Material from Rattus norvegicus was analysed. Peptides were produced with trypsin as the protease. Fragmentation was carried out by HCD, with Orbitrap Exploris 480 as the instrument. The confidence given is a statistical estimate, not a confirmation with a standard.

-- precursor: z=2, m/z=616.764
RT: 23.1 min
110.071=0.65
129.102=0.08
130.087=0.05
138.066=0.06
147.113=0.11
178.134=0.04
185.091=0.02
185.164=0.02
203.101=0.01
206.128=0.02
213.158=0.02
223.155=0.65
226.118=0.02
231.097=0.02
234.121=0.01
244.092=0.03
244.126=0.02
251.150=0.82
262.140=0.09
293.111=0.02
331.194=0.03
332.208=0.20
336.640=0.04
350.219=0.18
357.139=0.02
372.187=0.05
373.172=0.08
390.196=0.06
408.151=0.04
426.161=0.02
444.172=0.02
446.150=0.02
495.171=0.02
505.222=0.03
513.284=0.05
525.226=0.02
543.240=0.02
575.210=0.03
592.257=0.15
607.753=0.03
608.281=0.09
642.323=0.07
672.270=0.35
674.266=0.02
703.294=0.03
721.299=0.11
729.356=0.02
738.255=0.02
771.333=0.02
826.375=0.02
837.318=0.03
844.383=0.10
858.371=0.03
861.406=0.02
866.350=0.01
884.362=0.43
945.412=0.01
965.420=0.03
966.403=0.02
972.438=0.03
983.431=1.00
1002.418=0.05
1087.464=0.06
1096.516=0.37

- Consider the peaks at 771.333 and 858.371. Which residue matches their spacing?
  The residue mass of serine (S) is 87.032, which matches the gap of 87.038.

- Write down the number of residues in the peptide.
  Number of residues: 11.

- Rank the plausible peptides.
  1. ETGSSVPHNC[Methylthio]R (prob. 99%)

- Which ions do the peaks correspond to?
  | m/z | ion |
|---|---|
| 110.071 | Imm-H |
| 203.101 | a2 |
| 231.097 | b2 |
| 336.640 | y5^2 |
| 357.139 | b4-H2O |
| 444.172 | b5-H2O |
| 543.240 | b6-H2O |
| 575.210 | y4 |
| 607.753 | precursor-H2O^2 |
| 672.270 | y5 |
| 771.333 | y6 |
| 858.371 | y7 |
| 945.412 | y8 |
| 1002.418 | y9 |
Likely co-fragmented peptide: HLVYESDQDK [z=2] - y1 147.113, b2 251.150, y2 262.140, b3 350.219, y3 390.196, y4 505.222, b4 513.284, y5 592.257, b5 642.323, y6 721.299, b6 729.356, b7 844.383, y7 884.362, b8 972.438, y8 983.431, b9 1087.464, y9 1096.516